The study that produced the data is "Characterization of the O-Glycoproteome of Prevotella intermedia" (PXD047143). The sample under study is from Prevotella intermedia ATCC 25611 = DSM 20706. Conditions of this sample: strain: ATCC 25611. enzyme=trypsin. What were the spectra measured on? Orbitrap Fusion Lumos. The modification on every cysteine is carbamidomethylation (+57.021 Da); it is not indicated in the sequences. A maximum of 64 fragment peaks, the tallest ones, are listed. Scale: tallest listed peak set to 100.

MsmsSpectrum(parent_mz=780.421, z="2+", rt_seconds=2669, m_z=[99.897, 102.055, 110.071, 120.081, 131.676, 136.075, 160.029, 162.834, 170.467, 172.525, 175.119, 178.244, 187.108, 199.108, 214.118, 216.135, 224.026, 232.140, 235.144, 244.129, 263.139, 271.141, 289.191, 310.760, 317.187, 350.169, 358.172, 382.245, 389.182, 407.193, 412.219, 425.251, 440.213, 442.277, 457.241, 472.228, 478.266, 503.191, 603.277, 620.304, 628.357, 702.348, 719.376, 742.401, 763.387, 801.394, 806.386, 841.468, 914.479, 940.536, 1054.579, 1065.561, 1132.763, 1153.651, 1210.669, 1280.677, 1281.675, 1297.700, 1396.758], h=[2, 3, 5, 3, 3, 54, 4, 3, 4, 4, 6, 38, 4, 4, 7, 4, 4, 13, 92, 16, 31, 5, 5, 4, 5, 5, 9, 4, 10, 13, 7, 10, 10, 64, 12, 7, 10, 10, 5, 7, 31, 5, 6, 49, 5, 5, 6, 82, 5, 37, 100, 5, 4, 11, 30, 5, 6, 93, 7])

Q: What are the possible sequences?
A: YVSGVNVVNWPIGR, 0.99

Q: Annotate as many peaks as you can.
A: 1054.579 y9, 1297.700 y12, 235.144 a2, 841.468 y7, 442.277 y4, 136.075 Imm-Y, 742.401 y6, 940.536 y8, 263.139 b2, 628.357 y5, 1210.669 y11, 244.129 VSG internal, 407.193 b4, 232.140 y2, 1153.651 y10, 425.251 y4-NH3, 389.182 b4-H2O, 358.172 SGVN internal, 214.118 VN internal, 620.304 b6, 1396.758 y13, 1281.675 y12-NH3+i, 719.376 b7, 175.119 y1, 702.348 b7-NH3, 1280.677 y12-NH3, 603.277 b6-NH3, 271.141 GVN internal, 914.479 b9-H2O, 350.169 b3, 187.108 VS internal

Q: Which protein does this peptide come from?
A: Polyprenol monophosphomannose synthase (CLI71_10995, A0A246EX85), residues 125 to 138; the same sequence is also encoded elsewhere (other genes: 3).

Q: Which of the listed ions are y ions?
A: y1, y2, y4, y5, y6, y7, y8, y9, y10, y11, y12 and y13.

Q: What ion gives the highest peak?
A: The ion y9 gives the peak at m/z 1054.579; it corresponds to the last 9 residues (NVVNWPIGR), charge 1+.